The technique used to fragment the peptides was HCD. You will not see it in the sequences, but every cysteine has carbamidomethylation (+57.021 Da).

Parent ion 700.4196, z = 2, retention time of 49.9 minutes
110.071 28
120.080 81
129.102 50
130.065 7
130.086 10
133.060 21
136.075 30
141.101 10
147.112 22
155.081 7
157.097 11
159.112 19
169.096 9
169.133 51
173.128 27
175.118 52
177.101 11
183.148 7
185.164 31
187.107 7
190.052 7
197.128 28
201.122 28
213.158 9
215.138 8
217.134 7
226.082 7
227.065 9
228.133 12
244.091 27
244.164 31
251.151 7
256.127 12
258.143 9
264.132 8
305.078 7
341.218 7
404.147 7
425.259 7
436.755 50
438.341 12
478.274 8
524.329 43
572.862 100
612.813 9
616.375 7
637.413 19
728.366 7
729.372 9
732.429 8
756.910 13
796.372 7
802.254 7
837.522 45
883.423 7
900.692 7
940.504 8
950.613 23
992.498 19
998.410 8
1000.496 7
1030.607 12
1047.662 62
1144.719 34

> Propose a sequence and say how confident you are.
#1 PASPPLSLLVLHR | 99%

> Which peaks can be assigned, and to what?
572.86,y10++
1047.66,y9
175.12,y1
837.52,y7
524.33,y4
1144.72,y10
110.07,H immonium
950.61,y8
637.41,y5
256.13,b3
228.13,a3
141.10,a2
169.10,b2
425.26,y3
616.38,y11++